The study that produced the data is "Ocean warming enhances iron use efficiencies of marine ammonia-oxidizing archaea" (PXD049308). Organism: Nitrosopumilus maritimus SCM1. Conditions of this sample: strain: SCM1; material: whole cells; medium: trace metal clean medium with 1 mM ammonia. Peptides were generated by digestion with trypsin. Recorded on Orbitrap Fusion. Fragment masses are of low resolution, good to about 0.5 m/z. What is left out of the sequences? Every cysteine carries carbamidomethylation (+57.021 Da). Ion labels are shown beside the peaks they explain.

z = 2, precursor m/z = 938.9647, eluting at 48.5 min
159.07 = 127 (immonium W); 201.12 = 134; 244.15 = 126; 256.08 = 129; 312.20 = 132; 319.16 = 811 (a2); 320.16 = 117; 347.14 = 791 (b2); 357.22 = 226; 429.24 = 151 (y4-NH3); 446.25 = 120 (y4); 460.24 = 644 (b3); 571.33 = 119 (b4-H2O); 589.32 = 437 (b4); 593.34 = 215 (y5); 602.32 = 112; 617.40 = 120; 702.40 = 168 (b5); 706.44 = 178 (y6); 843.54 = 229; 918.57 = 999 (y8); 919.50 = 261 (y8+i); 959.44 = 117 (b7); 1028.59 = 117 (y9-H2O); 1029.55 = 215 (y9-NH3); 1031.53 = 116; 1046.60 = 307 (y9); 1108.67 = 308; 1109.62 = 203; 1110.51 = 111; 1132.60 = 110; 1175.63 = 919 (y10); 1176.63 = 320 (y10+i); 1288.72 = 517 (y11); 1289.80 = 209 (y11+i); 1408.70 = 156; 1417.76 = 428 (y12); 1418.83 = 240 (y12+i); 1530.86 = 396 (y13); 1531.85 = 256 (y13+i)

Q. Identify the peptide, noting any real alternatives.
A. CWLEIEQPDIFEGIK [99%]

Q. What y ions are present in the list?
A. y4, y5, y6, y8, y9, y10, y11, y12 and y13.

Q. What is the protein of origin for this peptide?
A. Cobalamin (Vitamin B12) biosynthesis CbiX protein (Nmar_0081, A9A120), residues 166 to 180.

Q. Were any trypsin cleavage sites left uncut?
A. No site was missed.

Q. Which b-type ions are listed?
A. b2, b3, b4, b5 and b7.